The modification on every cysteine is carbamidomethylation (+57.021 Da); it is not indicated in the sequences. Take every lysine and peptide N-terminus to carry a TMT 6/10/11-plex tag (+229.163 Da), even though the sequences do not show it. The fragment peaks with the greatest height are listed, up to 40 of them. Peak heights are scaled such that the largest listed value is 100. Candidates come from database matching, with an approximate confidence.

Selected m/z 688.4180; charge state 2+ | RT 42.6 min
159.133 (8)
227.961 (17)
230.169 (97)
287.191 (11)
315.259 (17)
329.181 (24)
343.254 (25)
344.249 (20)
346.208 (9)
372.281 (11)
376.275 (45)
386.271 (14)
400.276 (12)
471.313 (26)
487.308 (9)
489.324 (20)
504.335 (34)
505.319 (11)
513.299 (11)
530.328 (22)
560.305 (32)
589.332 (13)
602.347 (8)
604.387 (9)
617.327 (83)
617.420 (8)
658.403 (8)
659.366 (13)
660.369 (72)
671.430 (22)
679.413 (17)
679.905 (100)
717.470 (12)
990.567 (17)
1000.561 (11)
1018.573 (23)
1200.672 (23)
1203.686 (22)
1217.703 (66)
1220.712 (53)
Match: RGSELVEK (confidence 99%)
Modifications: only the fixed ones; Mass error: -1.6 ppm; Share of listed intensity explained: 37%; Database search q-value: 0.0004; Neutral mass: 1374.821 Da
Ion assignments:
679.905 p-NH3^2+
230.169 intact tag
376.275 y1
530.328 b3
679.413 p-H2O^2+
990.567 y7
386.271 b1
659.366 b4
717.470 y4
1000.561 b7
505.319 y2
513.299 b3-NH3
487.308 y2-H2O
604.387 y3

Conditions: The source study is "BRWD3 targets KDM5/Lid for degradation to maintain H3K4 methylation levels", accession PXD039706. Derived from Drosophila melanogaster. Sample details: material: embryos; time: 18-24 h after egg laying; extract: anti-HA immunoprecipitation; mixed conditions: BRWD3-HA IP and Oregon-R control IP, 3 replicates each. Digested with trypsin. Peptides were fragmented with HCD and the spectra were recorded on Orbitrap Fusion.